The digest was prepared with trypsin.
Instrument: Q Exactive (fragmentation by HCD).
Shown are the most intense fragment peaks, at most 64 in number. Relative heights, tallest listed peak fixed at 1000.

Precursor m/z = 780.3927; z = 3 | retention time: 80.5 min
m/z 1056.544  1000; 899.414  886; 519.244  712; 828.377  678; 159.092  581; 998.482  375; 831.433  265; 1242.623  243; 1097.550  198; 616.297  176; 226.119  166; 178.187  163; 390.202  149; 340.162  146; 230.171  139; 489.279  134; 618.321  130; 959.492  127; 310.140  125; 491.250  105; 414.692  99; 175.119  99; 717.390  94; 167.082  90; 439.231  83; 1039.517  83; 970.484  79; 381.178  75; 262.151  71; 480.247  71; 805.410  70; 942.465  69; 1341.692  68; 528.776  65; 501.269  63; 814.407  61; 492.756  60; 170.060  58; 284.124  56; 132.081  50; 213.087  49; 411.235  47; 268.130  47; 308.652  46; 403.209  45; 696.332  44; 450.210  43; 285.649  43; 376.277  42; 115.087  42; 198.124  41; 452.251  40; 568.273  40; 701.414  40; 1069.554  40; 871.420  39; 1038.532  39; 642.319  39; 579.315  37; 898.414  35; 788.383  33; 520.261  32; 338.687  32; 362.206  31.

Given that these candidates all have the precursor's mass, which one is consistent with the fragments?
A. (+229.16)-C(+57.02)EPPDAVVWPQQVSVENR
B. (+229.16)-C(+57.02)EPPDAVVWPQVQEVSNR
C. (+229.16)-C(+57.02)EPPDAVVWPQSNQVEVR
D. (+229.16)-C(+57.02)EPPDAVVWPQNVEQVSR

D fits best. For the b and y ions, the match counts are 15 for A, 15 for B, 15 for C and 19 for D.

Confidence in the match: near certain
Peaks accounted for:
ion	m/z
y1	175.119
y2	262.151
y4	489.279
y5	618.321
y6	717.390
y7	831.433
y8	959.492
y8 2+	480.247
y9	1056.544
y9 2+	528.776
y10	1242.623
y11	1341.692
b1	390.202
b2	519.244
b3	616.297
b5	828.377
b6	899.414
b7	998.482
b8	1097.550
y7-NH3	814.407
y8-NH3	942.465
y9-H2O	1038.532
y9-NH3	1039.517
y9-NH3 2+	520.261
y14-NH3 2+	805.410
a1	362.206
a2	491.250
a6	871.420
a7	970.484
a8	1069.554
PQ-CO internal	198.124
PD internal	213.087
PQ internal	226.119
PDA internal	284.124
PPD internal	310.140
PQN internal	340.162
PPDA internal	381.178
PQNV internal	439.231
PQNVE internal	568.273
PPDAVV internal	579.315
PQNVEQ internal	696.332
imm. W	159.092
cleaved tag	230.171